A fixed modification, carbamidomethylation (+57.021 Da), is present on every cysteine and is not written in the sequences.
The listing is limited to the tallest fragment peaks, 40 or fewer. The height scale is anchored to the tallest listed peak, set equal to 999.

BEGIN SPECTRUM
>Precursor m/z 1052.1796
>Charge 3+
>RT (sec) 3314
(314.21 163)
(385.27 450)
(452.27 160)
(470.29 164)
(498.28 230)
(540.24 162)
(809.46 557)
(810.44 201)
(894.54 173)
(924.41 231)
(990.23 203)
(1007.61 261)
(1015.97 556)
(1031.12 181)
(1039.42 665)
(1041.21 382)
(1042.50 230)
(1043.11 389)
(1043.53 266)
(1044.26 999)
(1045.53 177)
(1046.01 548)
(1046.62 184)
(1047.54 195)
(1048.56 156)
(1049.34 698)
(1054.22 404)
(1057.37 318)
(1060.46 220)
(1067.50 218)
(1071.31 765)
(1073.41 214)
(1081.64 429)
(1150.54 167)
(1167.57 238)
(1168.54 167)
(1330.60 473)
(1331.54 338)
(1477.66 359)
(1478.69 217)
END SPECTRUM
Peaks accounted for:
mz,ion
452.27,y4
809.46,y7 +PME
924.41,y8 +D
1039.42,y9 +D
1167.57,y10 +Q
1330.60,y11 +Y
1477.66,y12 +F
385.27,b4
498.28,b5 +L
894.54,b9
1007.61,b10 +L
470.29,a5
1150.54,y10-NH3 or y20-H2O²⁺
810.44,y7 iso1
1168.54,y10 iso1
1331.54,y11 iso1
1478.69,y12 iso1
Assignment: AIAELPLEGLPETETLFYQDDPMEFSAK
Match confidence: 90%
Molecular formula: C143H216N30O48S; Theoretical neutral mass: 3153.5104 Da; Precursor error: +2.1 ppm; Backbone bonds with an ion: 11 of 27; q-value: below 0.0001; From protein: Alanine--tRNA ligase (alaS, A9A565); Protein's organism: Nitrosopumilus maritimus; Precursor neutral mass: 3153.517 Da

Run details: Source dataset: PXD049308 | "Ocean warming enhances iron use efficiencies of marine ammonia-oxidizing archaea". The sample analysed here came from Nitrosopumilus maritimus SCM1. Conditions of this sample: strain: SCM1; material: whole cells; medium: trace metal clean medium with 1 mM ammonia. Proteins were cut into peptides with trypsin. Mass spectrometer: Orbitrap Fusion. MS2 resolution: low (0.5 m/z tolerance).